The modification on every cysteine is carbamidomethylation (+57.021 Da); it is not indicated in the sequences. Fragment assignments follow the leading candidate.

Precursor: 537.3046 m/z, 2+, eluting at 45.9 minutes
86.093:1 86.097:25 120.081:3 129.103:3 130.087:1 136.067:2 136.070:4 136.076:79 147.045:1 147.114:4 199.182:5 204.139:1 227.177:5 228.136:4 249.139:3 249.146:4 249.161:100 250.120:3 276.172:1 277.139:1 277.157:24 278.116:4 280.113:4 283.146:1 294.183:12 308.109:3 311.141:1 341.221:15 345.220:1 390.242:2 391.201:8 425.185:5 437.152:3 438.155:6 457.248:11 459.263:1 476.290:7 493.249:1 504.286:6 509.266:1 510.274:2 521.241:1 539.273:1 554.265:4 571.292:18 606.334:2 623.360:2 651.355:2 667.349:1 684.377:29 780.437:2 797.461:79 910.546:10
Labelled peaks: 147.114 [y_1], 294.183 [y_2], 457.248 [y_3], 571.292 [y_4], 684.377 [y_5], 797.461 [y_6], 910.546 [y_7], 277.157 [b_2], 390.242 [b_3], 780.437 [b_6], 129.103 [y_1-H2O], 130.087 [y_1-NH3], 276.172 [y_2-H2O], 554.265 [y_4-NH3], 667.349 [y_5-NH3], 249.161 [a_2], 199.182 [internal-II-CO], 227.177 [internal-II], 228.136 [internal-LN], 250.120 [internal-NY-CO], 278.116 [internal-NY], 283.146 [internal-YF-CO], 311.141 [internal-YF], 341.221 [internal-ILN], 391.201 [internal-LNY], 425.185 [internal-NYF], 504.286 [internal-ILNY], 86.097 [imm(L/I)], 120.081 [imm(F)], 136.076 [imm(Y)]
Candidate: YIILNYFK 99%
PTMs: none
Elemental formula: C55H80N10O12
Cleavages seen: 7 of 7
Neutral mass: 1072.595 Da

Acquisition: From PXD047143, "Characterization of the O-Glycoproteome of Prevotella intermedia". Sample origin: Prevotella intermedia ATCC 25611 = DSM 20706. For digestion, trypsin was used. The measurements were made on Orbitrap Fusion Lumos.